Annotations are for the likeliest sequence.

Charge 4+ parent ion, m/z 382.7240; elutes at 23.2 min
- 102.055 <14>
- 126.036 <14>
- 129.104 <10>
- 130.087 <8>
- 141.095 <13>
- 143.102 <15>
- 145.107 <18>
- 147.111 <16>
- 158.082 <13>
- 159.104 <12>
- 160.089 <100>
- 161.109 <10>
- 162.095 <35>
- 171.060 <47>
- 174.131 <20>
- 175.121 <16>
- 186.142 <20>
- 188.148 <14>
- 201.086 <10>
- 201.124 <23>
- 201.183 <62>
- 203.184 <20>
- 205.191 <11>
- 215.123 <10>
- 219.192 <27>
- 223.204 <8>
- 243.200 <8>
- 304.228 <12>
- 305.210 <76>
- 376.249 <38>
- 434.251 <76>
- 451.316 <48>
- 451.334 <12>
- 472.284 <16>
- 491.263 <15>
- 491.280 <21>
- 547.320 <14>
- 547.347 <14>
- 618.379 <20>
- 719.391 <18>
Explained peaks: cleaved tag at 305.21 | b1 at 376.25 | y1 at 451.32 | b2 at 491.28 | b4 at 719.39
Rank 1: (itraq8)-ADLDISGTK(itraq8) (90%)
Modified residues: an iTRAQ 8-plex tag on the N-terminus and an iTRAQ 8-plex tag on K9; Formula: C52[13C]14H114N16[15N]2O22; Precursor mass error: -6.3 ppm; Explained intensity: 21%; Bond coverage: 4 of 8; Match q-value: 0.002; Protein match: AHNAK nucleoprotein (Ahnak, E9Q616); Position in protein: 775-783; Observed mass: 1526.867 Da

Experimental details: Sample source (organism): Mus musculus. The sample: material: cultured fibroblast cells; time: 24 h treatment; medium: DMEM with 10% fetal bovine serum; mixed in run: normal NIH-3T3 and Ras-transformed NIH-3T3 cells treated with vehicle (DMSO), geldanamycin, PU-H71 or pochoxime A. Proteins were digested with trypsin. The peptides were measured on TripleTOF 5600.